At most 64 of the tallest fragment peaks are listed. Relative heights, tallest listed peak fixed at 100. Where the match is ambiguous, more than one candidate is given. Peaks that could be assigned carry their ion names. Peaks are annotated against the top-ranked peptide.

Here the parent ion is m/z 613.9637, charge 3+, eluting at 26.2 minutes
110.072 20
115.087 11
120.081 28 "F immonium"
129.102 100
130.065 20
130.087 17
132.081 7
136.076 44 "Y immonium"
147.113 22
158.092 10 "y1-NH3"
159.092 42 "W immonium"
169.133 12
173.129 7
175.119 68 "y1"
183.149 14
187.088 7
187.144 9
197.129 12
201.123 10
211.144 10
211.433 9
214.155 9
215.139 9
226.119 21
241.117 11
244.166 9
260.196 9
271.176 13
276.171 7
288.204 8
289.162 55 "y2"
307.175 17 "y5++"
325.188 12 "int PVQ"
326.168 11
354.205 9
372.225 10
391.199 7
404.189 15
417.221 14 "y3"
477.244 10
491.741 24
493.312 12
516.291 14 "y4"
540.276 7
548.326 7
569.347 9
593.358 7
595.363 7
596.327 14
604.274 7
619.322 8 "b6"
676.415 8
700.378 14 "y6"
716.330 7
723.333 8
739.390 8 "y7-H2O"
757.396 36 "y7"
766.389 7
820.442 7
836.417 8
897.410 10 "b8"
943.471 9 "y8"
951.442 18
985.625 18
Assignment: SGKFQAYDWGSPVQNR (prob. 0.99)
Matched intensity: 39%
Backbone bonds with an ion: 9 of 15
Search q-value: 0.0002
Source protein: Gastric triacylglycerol lipase (LIPF, P07098)
Species: Homo sapiens
Observed mass: 1838.869 Da

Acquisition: Organism: Homo sapiens. Experimental condition: extract: 3-10 kDa ultrafiltration fraction. Enzyme: trypsin. MS2 spectra: HCD, acquired on Orbitrap Fusion Lumos.